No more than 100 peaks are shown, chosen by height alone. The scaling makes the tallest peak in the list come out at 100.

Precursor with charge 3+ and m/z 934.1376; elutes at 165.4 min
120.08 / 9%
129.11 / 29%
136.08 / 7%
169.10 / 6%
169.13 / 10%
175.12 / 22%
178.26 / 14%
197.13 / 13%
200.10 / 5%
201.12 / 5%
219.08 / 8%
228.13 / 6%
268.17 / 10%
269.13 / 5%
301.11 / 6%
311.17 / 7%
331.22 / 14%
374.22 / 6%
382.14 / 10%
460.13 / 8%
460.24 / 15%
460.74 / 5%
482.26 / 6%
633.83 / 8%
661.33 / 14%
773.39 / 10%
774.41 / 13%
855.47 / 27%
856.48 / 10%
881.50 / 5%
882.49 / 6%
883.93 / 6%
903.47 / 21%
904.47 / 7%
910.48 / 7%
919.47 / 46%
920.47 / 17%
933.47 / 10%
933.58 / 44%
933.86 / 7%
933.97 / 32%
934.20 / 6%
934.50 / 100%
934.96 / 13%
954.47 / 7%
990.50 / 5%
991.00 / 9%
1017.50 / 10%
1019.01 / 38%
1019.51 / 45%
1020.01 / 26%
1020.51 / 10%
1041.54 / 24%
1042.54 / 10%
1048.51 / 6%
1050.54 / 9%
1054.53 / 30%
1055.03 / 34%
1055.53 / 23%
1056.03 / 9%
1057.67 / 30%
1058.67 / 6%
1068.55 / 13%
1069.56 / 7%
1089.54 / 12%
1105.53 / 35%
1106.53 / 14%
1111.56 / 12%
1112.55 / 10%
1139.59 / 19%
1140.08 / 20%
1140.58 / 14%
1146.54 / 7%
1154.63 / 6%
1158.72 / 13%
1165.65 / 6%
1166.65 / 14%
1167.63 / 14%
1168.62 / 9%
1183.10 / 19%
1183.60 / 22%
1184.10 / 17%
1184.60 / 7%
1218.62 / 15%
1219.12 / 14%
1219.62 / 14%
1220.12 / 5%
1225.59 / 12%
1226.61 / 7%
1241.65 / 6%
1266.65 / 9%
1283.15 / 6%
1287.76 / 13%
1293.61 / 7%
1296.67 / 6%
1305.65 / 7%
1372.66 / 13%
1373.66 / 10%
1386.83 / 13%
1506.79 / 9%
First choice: GTPVNMGEAVGVIAAQSIGEPGTQLTM[+15.9949]R
Conf.: very likely
Modified residues: oxidation on M27
Precursor error: +0.5 ppm
Share of listed intensity explained: 21%
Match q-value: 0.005
Source protein: DNA-directed RNA polymerase subunit beta' (rpoC, Q2K9M3)
Position in protein: 903-930
Protein's organism: Rhizobium etli
Precursor neutral mass: 2799.391 Da
Residues the ladder does not order: G1-V12, I13-A14, A15-Q16, P21-M27
Annotated peaks: 175.12 y1 | 228.13 a3 | 460.24 y8^2 | 460.74 y8^2 M+1 | 855.47 y8-64 | 856.48 y8-64 M+1 | 919.47 y8 | 920.47 y8 M+1 | 1041.54 y10-64 | 1042.54 y10-64 M+1 | 1048.51 y9 | 1105.53 y10 | 1106.53 y10 M+1 | 1112.55 b12 | 1218.62 y11 | 1219.62 y11 M+1 | 1241.65 y12-64 | 1296.67 b14 | 1305.65 y12

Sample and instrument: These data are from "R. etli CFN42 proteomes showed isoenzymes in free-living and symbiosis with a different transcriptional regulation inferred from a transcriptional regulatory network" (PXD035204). The sample material stems from Rhizobium etli CFN 42. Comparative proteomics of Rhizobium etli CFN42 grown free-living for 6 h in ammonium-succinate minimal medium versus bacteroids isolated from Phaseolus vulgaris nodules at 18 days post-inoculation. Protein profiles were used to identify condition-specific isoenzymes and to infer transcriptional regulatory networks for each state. Conditions of this sample: strain: CFN42; material: free-living cells; setting: free-living culture; time: 6 h growth; medium: minimal medium with ammonium chloride and succinate. Protease: trypsin. Instrument and fragmentation method: LTQ, HCD.